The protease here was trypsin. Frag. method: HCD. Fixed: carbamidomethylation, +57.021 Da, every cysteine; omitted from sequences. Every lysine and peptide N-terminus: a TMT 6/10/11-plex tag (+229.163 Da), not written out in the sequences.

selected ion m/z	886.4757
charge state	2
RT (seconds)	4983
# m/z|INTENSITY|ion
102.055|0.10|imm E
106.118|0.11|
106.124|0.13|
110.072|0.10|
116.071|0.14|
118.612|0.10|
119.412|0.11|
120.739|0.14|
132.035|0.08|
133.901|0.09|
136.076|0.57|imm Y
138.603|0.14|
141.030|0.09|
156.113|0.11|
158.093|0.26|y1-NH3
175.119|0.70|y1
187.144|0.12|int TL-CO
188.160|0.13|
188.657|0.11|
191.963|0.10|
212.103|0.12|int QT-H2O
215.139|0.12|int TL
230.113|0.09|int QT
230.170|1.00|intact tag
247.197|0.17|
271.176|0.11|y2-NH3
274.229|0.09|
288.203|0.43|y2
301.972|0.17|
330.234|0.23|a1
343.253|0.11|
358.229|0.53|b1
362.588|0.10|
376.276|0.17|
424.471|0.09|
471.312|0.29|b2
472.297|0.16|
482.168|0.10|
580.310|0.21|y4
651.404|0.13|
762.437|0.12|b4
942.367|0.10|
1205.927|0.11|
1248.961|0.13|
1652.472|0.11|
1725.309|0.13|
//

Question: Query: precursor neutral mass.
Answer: Computed: 1770.937 Da. Method: (m/z − 1.00728) × 2.

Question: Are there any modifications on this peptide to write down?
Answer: No modifications to list.

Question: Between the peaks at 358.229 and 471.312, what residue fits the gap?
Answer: They sit 113.083 apart, and that matches leucine or isoleucine (L/I) (residue mass 113.084).

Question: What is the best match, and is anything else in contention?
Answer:
- QLYQTLTDYEIR, probability 99%

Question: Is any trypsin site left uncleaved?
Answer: No.

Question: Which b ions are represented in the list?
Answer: b1, b2 and b4.